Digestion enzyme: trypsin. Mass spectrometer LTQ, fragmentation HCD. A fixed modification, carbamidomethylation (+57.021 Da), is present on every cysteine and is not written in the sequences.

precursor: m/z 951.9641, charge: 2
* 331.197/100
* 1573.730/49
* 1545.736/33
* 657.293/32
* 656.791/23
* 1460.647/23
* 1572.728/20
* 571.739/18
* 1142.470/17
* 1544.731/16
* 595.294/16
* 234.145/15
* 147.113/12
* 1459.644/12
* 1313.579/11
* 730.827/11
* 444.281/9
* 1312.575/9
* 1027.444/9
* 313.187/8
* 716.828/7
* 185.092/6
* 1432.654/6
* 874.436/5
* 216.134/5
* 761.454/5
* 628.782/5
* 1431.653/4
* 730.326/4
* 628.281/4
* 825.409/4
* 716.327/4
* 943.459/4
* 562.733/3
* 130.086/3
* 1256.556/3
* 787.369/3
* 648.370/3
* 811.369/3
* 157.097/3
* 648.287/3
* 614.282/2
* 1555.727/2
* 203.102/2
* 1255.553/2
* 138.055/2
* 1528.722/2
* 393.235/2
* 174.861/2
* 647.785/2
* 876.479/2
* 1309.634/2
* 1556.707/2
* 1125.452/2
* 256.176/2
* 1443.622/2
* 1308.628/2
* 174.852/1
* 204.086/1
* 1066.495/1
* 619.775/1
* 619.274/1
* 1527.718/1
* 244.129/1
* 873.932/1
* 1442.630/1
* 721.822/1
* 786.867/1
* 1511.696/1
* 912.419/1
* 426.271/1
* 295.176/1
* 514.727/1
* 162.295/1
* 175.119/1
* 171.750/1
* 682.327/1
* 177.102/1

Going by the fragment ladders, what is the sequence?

The precursor m/z of 951.9641 at charge 2+ translates to a neutral mass of 1901.914 Da.

y series, C-terminal end first, starting from the mass of water plus a proton (19.018):
y1 147.113: +128.095 = K
y2 234.145: +87.032 = S
y3 331.197: +97.052 = P
y4 444.281: +113.084 = L/I
y6 648.370: +204.089 = maybe F + G; order not shown
y7 761.454: +113.084 = L/I
y8 876.479: +115.025 = D
y ion 1308.628: +432.149 = unidentified residues
Difference between MH+ and the last y ion: 594.29 = unidentified residues

b ions in order from the N-terminus, measured from a proton (1.007):
b2 256.176: +255.169 = maybe R + V; order not shown
b3 393.235: +137.059 = H
b5 595.294: +202.059 = maybe A + M, or D + S; order not shown
b6 682.327: +87.033 = S
b7 811.369: +129.042 = E
b8 912.419: +101.050 = T
b9 1027.444: +115.025 = D
b10 1142.470: +115.026 = D
b11 1255.553: +113.083 = L/I
b12 1312.575: +57.022 = G
b13 1459.644: +147.069 = F
b14 1572.728: +113.084 = L/I
Subtracting water and the last b ion from MH+: 312.18 = a mass that would fit R + R

Together the steps give [255.169]H[202.059]SETDDLGFLPSK, with each open stretch written as its mass. I and L are not distinguished.

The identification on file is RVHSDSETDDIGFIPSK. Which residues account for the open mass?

- RV: calculated 255.170, observed 255.169
- SD: calculated 202.059, observed 202.059
Its calculated mass is 1901.912 Da, and the precursor gives 1901.914.

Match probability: 0.99
Labelled peaks: [(331.197, "y3"), (657.293, "b12²⁺ M+1"), (656.791, "b12²⁺"), (1572.728, "b14"), (571.739, "b10²⁺"), (1142.470, "b10"), (1544.731, "a14"), (595.294, "b5"), (234.145, "y2"), (147.113, "y1"), (1459.644, "b13"), (1313.579, "b12 M+1"), (444.281, "y4"), (1312.575, "b12"), (1027.444, "b9"), (313.187, "y3-H2O"), (185.092, "PS internal"), (1432.654, "a13 M+1"), (216.134, "y2-H2O"), (761.454, "y7"), (628.782, "b11²⁺ M+1"), (1431.653, "a13"), (730.326, "b13²⁺"), (628.281, "b11²⁺"), (562.733, "b10-H2O²⁺"), (130.086, "y1-NH3"), (1256.556, "b11 M+1"), (648.370, "y6"), (811.369, "b7"), (157.097, "PS-CO internal"), (648.287, "b12-H2O²⁺ M+1"), (1255.553, "b11"), (393.235, "b3"), (647.785, "b12-H2O²⁺"), (876.479, "y8"), (1309.634, "y12 M+1"), (1125.452, "b10-NH3"), (256.176, "b2"), (1308.628, "y12"), (619.775, "b11-H2O²⁺ M+1"), (619.274, "b11-H2O²⁺"), (786.867, "b14²⁺"), (912.419, "b8"), (426.271, "y4-H2O"), (682.327, "b6")]